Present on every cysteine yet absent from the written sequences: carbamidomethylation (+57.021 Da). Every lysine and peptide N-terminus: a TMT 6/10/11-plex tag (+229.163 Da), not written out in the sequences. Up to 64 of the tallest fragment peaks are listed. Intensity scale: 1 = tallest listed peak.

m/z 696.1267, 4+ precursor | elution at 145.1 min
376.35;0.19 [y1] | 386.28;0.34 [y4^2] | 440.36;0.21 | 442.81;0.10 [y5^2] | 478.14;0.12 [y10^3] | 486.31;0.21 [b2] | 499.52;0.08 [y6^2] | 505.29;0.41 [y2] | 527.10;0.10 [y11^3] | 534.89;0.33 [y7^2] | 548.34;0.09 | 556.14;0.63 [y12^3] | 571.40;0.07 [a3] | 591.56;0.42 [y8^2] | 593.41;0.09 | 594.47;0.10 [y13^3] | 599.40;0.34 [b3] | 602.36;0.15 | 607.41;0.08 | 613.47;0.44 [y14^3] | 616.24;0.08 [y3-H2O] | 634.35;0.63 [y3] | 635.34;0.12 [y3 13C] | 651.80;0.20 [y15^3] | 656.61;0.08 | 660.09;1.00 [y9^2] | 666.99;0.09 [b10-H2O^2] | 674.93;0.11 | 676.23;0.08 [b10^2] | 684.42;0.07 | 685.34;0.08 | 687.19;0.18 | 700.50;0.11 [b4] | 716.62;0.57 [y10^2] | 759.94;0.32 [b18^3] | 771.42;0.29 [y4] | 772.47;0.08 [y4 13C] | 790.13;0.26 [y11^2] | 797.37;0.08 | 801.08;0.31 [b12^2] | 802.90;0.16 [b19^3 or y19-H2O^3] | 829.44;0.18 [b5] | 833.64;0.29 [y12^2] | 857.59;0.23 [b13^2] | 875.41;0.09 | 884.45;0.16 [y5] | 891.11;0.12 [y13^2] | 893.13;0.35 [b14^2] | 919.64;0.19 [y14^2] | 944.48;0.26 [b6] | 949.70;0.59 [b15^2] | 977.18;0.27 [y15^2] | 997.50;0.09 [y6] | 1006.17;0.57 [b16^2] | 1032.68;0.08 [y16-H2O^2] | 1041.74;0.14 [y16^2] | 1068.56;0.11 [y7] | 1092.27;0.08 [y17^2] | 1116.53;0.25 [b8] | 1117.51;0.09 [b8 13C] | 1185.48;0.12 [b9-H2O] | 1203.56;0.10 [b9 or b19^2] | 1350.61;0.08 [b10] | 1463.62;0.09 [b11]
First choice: QQLTEDGDSFLHLAIIHEEK, probability 0.99
Chemical formula: C118[13C]8H199N29[15N]2O39
Calculated monoisotopic mass: 2780.4751 Da
Precursor error: +0.9 ppm
Explained intensity: 91%
Protein: NF-kappa-B inhibitor alpha (NFKBIA, P25963)
Protein positions: 68-87
Protein's organism: Homo sapiens
Observed mass: 2780.478 Da
Order not fixed by the main ion series: Q1-Q2

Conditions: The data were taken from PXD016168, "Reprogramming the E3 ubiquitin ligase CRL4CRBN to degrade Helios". Source species: Homo sapiens. Sample conditions: run type: fraction series; strain: Jurkat; material: cells; health: T-cell acute lymphoblastic leukemia cell line; time: 4 hours; tmt channels: vehicle (DMSO) x3, ALV1 1 µM, ALV2 1 µM; fraction: 4. The proteins had been digested by trypsin. Tandem mass spectra were obtained on Orbitrap Fusion Lumos by means of CID fragmentation. Fragments were measured at unit resolution, so match them within 0.5 m/z.